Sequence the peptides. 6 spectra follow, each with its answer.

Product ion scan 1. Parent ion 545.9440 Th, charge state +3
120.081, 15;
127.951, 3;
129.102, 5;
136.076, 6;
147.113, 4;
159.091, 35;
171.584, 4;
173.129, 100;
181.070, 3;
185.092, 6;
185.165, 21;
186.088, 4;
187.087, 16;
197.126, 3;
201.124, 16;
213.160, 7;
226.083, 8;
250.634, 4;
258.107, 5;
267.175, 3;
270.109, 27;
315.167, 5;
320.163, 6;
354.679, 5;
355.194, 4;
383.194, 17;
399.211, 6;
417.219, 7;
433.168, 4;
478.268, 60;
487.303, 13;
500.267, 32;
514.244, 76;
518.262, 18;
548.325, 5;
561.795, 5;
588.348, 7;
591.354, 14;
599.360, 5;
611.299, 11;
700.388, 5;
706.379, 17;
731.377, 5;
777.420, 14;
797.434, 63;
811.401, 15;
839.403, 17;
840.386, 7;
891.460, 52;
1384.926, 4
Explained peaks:
| m/z | ion |
|---|---|
| 500.267 | y4 |
| 250.634 | y4^2 |
| 700.388 | y6 |
| 797.434 | y7 |
| 561.795 | y10^2 |
| 514.244 | b4 |
| 611.299 | b5 |
| 354.679 | b6^2 |
| 839.403 | b7 |
| 811.401 | a7 |
Proposed peptide: REPMPPMPSLPPMR
How sure: 0.90
Could also be: none in contention
Chemical formula: C71H118N20O18S3 | Precursor mass error: +0.4 ppm | Neutral mass: 1634.810 Da

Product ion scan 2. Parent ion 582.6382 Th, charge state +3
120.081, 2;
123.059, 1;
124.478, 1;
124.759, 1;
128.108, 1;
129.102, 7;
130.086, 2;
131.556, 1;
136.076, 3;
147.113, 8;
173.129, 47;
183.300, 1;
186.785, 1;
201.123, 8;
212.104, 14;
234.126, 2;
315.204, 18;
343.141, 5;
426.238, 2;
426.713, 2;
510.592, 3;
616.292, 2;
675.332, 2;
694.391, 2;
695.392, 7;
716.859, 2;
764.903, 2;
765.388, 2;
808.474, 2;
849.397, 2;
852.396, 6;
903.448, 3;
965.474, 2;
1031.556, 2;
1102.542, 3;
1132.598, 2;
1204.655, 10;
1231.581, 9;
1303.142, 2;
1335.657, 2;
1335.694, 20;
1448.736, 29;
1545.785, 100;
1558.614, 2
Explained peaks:
| m/z | ion |
|---|---|
| 147.113 | y1 |
| 315.204 | y3 |
| 694.391 | y6 |
| 1031.556 | y9 |
| 1132.598 | y10 |
| 1448.736 | y13 |
| 1545.785 | y14 |
| 201.123 | b2 |
| 129.102 | y1-18 |
| 130.086 | y1-17 |
| 426.238 | y4-18 |
| 173.129 | a2 |
| 212.104 | internal-PN |
| 343.141 | internal-PNM |
Proposed peptide: SLPNMATSHLLHEPAK
How sure: 0.90
Could also be: none in contention
Chemical formula: C76H124N22O23S | Precursor mass error: -0.2 ppm | Neutral mass: 1744.893 Da

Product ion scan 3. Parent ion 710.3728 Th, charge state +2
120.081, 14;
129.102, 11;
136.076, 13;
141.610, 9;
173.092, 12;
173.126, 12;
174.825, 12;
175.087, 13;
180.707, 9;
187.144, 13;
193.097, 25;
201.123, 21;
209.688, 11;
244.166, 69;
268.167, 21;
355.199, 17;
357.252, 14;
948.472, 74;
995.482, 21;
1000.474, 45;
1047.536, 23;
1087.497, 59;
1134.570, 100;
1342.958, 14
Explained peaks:
| m/z | ion |
|---|---|
| 244.166 | y2 |
| 357.252 | y3 |
| 948.472 | y8 |
| 1047.536 | y9 |
| 1134.570 | y10 |
| 173.092 | b2 |
| 129.102 | y1-18 |
| 268.167 | b3-18 |
| 355.199 | b4-18 |
| 201.123 | internal-LS |
| 120.081 | Imm-F |
Proposed peptide: ATLSVDDDVFLPK
How sure: 0.99
Could also be: none in contention
Chemical formula: C64H102N14O22 | Precursor mass error: +1.2 ppm | Neutral mass: 1418.731 Da

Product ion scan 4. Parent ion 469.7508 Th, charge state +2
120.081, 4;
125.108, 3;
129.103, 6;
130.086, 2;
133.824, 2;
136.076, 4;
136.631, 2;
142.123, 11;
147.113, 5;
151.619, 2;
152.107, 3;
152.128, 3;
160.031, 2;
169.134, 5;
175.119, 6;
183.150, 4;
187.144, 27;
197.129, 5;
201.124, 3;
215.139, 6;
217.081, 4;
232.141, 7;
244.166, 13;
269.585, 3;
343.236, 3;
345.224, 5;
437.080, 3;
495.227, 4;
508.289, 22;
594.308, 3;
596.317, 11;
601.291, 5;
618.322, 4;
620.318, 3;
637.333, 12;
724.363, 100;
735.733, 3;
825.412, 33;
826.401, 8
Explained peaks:
| m/z | ion |
|---|---|
| 175.119 | y1 |
| 232.141 | y2 |
| 345.224 | y3 |
| 508.289 | y4 |
| 637.333 | y5 |
| 724.363 | y6 |
| 825.412 | y7 |
| 215.139 | b2 |
| 197.129 | b2-18 |
| 187.144 | a2 |
| 217.081 | internal-SE |
| 136.076 | Imm-Y |
Proposed peptide: LTSEYIGR
How sure: 0.99
Could also be: none in contention
Chemical formula: C41H67N11O14 | Precursor mass error: +0.2 ppm | Neutral mass: 937.487 Da

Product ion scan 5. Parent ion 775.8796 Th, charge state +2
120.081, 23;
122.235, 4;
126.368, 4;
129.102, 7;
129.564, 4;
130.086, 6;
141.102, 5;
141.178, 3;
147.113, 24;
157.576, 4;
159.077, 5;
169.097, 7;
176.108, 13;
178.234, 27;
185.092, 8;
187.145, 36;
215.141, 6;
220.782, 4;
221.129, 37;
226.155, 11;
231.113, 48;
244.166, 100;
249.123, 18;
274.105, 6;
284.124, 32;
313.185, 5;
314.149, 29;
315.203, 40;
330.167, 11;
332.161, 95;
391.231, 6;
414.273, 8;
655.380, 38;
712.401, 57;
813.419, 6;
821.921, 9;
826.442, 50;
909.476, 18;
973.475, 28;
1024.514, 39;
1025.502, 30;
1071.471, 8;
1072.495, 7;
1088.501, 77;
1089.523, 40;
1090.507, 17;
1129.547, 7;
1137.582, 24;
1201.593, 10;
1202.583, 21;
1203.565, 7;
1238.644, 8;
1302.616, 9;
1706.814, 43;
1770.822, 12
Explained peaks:
| m/z | ion |
|---|---|
| 147.113 | y1 |
| 244.166 | y2 |
| 315.203 | y3 |
| 414.273 | y4 |
| 655.380 | y7 |
| 712.401 | y8 |
| 826.442 | y9 |
| 973.475 | y10 |
| 1088.501 | y11 |
| 1201.593 | y12 |
| 1302.616 | y13 |
| 249.123 | b2 |
| 129.102 | y1-18 |
| 130.086 | y1-17 |
| 226.155 | y2-18 |
| 909.476 | y10-64 |
| 1071.471 | y11-17 |
| 1137.582 | y12-64 |
| 1238.644 | y13-64 |
| 231.113 | b2-18 |
| 332.161 | b3-18 |
| 221.129 | a2 |
| 141.102 | internal-AP-28 |
| 169.097 | internal-AP |
| 187.145 | internal-TI-28 |
| 215.141 | internal-TI |
| 330.167 | internal-TID |
| 120.081 | Imm-F |
Proposed peptide: FTTIDM[Oxidation]NGPGSVAPK
How sure: 0.99
Could also be: none in contention
Chemical formula: C67H107N17O23S | Precursor mass error: +0.0 ppm | Organism: Trichoplusia ni | Neutral mass: 1549.745 Da

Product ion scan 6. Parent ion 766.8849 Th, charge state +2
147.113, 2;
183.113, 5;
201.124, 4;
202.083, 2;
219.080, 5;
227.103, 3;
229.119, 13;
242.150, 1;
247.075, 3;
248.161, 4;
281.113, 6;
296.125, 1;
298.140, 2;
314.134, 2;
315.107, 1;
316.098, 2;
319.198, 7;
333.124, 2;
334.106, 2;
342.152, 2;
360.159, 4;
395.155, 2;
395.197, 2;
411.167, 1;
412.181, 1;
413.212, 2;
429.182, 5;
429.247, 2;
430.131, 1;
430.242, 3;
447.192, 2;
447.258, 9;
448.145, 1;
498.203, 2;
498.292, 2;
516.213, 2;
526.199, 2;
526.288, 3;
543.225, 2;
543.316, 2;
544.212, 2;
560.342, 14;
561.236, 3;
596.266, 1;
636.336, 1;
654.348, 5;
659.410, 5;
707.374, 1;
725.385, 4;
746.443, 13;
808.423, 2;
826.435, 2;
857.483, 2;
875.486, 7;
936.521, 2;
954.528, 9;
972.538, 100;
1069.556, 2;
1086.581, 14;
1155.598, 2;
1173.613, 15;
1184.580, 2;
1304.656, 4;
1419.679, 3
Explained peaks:
| m/z | ion |
|---|---|
| 147.113 | y1 |
| 248.161 | y2 |
| 319.198 | y3 |
| 447.258 | y4 |
| 560.342 | y5 |
| 659.410 | y6 |
| 746.443 | y7 |
| 875.486 | y8 |
| 972.538 | y9 |
| 1086.581 | y10 |
| 1173.613 | y11 |
| 1304.656 | y12 |
| 1419.679 | y13 |
| 229.119 | b2 |
| 360.159 | b3 |
| 447.192 | b4 |
| 561.236 | b5 |
| 429.247 | y4-18 |
| 543.316 | y5-17 |
| 954.528 | y9-18 |
| 1069.556 | y10-17 |
| 1155.598 | y11-18 |
| 342.152 | b3-18 |
| 429.182 | b4-18 |
| 543.225 | b5-18 |
| 544.212 | b5-17 |
| 201.124 | a2 |
| 202.083 | internal-SN |
| 219.080 | internal-MS |
| 227.103 | internal-PE |
| 242.150 | internal-LQ |
| 247.075 | internal-DM |
| 296.125 | internal-PES-18 |
| 314.134 | internal-PES |
| 316.098 | internal-DMS-18 |
| 333.124 | internal-MSN |
| 334.106 | internal-DMS |
| 526.288 | internal-PESVL |
| 654.348 | internal-PESVLQ |
Proposed peptide: LDMSNPESVLQATK
How sure: 0.99
Could also be: none in contention
Chemical formula: C64H109N17O24S | Precursor mass error: +0.0 ppm | Organism: Trichoplusia ni | Neutral mass: 1531.755 Da

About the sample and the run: Species in the dataset: Spodoptera frugiperda and Trichoplusia ni. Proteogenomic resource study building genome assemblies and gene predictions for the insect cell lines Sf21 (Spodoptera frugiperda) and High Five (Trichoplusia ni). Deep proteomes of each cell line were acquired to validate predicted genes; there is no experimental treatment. Proteins were cut into peptides with trypsin. Note that fragments of known charge are reported as if singly charged.